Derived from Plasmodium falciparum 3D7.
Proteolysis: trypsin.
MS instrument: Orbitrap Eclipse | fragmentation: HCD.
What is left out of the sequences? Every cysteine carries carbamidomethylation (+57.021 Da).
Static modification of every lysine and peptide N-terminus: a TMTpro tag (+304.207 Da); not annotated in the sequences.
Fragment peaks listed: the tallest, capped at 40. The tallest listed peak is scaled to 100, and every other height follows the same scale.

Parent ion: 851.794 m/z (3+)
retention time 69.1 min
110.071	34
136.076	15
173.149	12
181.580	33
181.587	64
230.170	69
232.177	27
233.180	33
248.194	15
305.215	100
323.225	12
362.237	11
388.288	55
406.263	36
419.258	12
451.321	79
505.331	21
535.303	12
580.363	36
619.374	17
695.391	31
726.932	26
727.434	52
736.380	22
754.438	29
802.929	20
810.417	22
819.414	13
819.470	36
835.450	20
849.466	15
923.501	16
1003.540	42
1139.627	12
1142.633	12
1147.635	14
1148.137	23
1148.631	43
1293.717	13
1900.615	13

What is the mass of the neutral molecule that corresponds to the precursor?
2552.360 Da, calculated as (m/z − 1.00728) × 3.

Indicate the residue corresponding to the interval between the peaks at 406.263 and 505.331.
The match is valine (V): gap 99.068, residue mass 99.068.

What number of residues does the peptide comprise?
Length: 14 residues.

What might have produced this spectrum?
{"TVNSEVS(+79.97)PKLDDEK": "95%"}

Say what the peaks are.
451.321,y1
580.363,y2
695.391,y3
810.417,y4
923.501,y5
726.932,y7++
406.263,b1
505.331,b2
619.374,b3
835.450,b5
1003.540,b7-H3PO4
305.215,cleaved tag

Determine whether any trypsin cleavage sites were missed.
1: after K9.

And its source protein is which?
Early transcribed membrane protein 10.2 (PF3D7_1033200, Q8IJ76), residues 133 to 146.

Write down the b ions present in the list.
b1, b2, b3 and b5.